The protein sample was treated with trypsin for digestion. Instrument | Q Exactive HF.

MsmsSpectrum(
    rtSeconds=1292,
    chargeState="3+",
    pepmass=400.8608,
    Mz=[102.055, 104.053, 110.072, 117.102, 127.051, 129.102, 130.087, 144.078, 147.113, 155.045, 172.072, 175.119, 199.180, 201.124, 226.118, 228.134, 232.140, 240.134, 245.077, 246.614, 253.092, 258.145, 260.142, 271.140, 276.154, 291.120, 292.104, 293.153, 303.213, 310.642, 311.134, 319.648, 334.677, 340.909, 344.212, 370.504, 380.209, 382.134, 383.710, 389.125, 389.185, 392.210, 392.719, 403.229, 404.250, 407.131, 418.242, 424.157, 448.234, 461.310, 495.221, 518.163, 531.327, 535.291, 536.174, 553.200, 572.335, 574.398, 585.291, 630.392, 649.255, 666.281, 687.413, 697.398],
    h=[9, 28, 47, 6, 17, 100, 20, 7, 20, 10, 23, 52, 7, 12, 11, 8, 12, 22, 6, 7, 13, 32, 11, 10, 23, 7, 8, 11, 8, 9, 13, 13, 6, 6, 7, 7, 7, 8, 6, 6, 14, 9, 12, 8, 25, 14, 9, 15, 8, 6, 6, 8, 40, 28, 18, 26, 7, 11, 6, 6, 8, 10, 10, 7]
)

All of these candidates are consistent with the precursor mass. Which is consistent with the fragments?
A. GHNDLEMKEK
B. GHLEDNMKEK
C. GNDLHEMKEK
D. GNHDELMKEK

The answer is D. Series b and y, matched ions: 6 for A, 5 for B, 6 for C and 8 for D.

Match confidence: 0.99
Ion assignments:
  102.055 imm(E)
  104.053 imm(M)
  110.072 imm(H)
  129.102 y1-H2O
  130.087 y1-NH3
  144.078 a2
  147.113 y1
  155.045 b2-NH3
  172.072 b2
  258.145 y2-H2O
  276.154 y2
  291.120 b3-H2O
  292.104 b3-NH3
  380.209 y6-H2O++
  382.134 int(HDE)
  389.185 int(MKE)
  404.250 y3
  407.131 b4-NH3
  424.157 b4
  495.221 int(HDEL)
  535.291 y4
  536.174 b5-NH3
  553.200 b5
  649.255 b6-NH3
  666.281 b6